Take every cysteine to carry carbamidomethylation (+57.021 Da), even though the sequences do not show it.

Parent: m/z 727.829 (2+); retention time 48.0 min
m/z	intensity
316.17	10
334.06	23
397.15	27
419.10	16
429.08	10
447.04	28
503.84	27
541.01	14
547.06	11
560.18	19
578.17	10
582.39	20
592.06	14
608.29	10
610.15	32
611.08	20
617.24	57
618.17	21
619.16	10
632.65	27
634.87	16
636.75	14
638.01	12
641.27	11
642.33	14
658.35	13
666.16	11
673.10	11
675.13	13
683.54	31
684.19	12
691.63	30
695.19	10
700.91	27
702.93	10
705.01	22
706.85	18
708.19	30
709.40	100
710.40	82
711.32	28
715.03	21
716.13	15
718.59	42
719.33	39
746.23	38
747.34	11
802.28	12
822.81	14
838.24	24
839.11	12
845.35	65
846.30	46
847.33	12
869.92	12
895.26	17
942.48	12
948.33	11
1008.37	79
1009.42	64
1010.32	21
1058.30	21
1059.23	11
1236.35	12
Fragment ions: 334.06 [b3]; 397.15 [y3]; 419.10 [a4]; 429.08 [b4-H2O]; 447.04 [b4]; 560.18 [y4]; 592.06 [b5-H2O]; 610.15 [b5]; 617.24 [y5]; 618.17 [y5 isotope]; 718.59 [parent-H2O^2]; 746.23 [y6]; 747.34 [y6 isotope]; 838.24 [b7]; 839.11 [b7 isotope]; 845.35 [y7]; 895.26 [b8]; 1008.37 [y8]; 1009.42 [y8 isotope]; 1058.30 [b9]; 1059.23 [b9 isotope]; 1236.35 [y10]
Peptide: MSDLYVEGYSYK, 0.99
Mods: none | Theoretical neutral mass: 1453.6435 Da | Explained intensity: 42% | Precursor neutral mass: 1453.643 Da | Order not fixed by the main ion series: M1-S2, S10-K12

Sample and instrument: Cleavage enzyme: trypsin. Fragmentation | CID. Fragments were measured at unit resolution, so match them within 0.5 m/z.